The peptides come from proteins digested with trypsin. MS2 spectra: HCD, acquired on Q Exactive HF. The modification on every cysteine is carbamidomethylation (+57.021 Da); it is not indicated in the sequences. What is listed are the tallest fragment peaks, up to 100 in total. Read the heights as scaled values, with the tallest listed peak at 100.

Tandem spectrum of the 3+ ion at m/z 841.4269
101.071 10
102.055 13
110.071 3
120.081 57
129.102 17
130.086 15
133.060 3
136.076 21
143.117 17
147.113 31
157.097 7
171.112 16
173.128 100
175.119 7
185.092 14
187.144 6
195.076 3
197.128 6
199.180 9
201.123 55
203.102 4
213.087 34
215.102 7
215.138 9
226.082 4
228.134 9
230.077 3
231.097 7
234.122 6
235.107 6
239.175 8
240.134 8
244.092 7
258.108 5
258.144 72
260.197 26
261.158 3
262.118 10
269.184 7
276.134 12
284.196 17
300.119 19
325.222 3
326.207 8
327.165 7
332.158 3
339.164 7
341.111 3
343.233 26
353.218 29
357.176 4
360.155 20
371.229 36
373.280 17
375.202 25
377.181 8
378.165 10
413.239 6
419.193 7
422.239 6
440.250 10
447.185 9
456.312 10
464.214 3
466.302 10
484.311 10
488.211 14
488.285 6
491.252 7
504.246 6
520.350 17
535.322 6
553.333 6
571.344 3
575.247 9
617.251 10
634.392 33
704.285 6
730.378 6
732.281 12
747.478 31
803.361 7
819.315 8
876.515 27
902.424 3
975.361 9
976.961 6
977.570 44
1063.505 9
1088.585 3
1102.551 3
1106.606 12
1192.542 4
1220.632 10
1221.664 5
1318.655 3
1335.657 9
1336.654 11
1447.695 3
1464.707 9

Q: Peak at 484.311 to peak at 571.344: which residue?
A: Here the gap is 87.033, a match for serine (S) with its residue mass of 87.032.

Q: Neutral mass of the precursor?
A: 2521.259 Da; that is (m/z − 1.00728) times 3.

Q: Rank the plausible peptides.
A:
* SIGLLSPDFQEDNETEINFLLK (99%)

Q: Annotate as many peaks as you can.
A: 101.071: imm. Q, 102.055: imm. E, 120.081: imm. F, 129.102: y1-H2O, 130.086: y1-NH3, 143.117: internal-IG-CO, 147.113: y1, 157.097: internal-SP-CO, 171.112: internal-IG, 173.128: a2, 185.092: internal-SP, 187.144: y3²⁺, 201.123: b2, 203.102: internal-ET-CO, 213.087: internal-PD, 226.082: internal-NE-H2O, 228.134: internal-IN, 230.077: internal-DN, 231.097: internal-ET, 234.122: internal-NF-CO, 240.134: b3-H2O, 244.092: internal-NE, 258.108: internal-QE, 258.144: b3, 260.197: y2, 261.158: internal-FL, 262.118: internal-NF, 276.134: internal-FQ, 284.196: internal-IGL, 300.119: internal-SPD, 339.164: internal-EIN-H2O, 343.233: a4, 353.218: b4-H2O, 357.176: internal-EIN, 360.155: internal-PDF, 371.229: b4, 373.280: y3, 375.202: internal-INF, 447.185: internal-SPDF, 466.302: b5-H2O, 484.311: b5, 488.211: internal-PDFQ, 488.285: internal-INFL, 504.246: internal-EINF, 520.350: y4, 553.333: b6-H2O, 571.344: b6, 634.392: y5, 732.281: internal-PDFQED, 747.478: y6, 876.515: y7, 977.570: y8, 1106.606: y9, 1318.655: y11-NH3, 1447.695: y12-NH3, 1464.707: y12

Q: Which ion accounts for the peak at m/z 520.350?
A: You are looking at y4 at m/z 520.350, which corresponds to the last 4 residues (FLLK), charge 1+.

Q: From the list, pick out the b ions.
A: b2, b3, b4, b5 and b6.

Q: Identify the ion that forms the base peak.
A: At m/z 173.128 the ion is a2, which denotes the first 2 residues (SI), charge 1+, minus CO.